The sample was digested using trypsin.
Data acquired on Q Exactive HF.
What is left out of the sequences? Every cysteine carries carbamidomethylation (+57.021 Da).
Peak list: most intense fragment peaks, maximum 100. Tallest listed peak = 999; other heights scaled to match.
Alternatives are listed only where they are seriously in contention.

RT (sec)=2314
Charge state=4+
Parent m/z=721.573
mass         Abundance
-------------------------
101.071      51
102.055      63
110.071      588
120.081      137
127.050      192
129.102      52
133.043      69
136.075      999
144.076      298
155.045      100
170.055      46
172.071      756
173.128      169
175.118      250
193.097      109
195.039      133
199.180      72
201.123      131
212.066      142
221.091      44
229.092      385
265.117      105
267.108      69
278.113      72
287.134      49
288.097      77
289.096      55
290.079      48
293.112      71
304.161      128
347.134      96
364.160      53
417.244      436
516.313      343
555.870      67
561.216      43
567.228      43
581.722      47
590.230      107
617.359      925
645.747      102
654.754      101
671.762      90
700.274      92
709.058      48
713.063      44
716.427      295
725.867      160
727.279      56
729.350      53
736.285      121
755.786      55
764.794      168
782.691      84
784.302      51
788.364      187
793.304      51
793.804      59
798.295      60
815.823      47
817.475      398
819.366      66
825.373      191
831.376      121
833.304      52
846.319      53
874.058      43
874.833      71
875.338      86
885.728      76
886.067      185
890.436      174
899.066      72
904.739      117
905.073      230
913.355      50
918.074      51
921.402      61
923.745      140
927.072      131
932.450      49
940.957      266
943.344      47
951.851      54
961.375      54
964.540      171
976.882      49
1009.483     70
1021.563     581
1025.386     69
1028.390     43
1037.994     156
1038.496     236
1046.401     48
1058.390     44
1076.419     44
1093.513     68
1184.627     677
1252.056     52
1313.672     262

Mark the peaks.
mz,ion
175.12,y1
304.16,y2
417.24,y3
516.31,y4
617.36,y5
716.43,y6
817.48,y7
964.54,y8
1021.56,y9
1184.63,y10
1313.67,y11
725.87,y12^2
890.44,y16^2
940.96,y17^2
1009.48,y18^2
1037.99,y19^2
788.36,y21^3
831.38,y22^3
885.73,y23^3
904.74,y24^3
923.75,y25^3
172.07,b2
229.09,b3
287.13,y2-NH3
932.45,y17-NH3^2
1093.51,y20-NH3^2
155.05,b2-NH3
212.07,b3-NH3
951.85,b18-NH3^2
1025.39,b19-NH3^2
144.08,a2
173.13,internal TV-CO
193.10,internal GY-CO
201.12,internal TV
221.09,internal GY
265.12,internal YE-CO
267.11,internal HE
278.11,internal GGY
289.10,internal CQ
290.08,internal EC
293.11,internal YE
101.07,immonium Q
102.06,immonium E
110.07,immonium H
120.08,immonium F
133.04,immonium C(cam)
136.08,immonium Y
886.07,y23^3 13C
905.07,y24^3 13C
1038.50,y19^2 13C

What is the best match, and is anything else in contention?
NGGYECQGHTGGSQHEYGFTVTVIER (confidence 99%)

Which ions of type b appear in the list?
b2 and b3.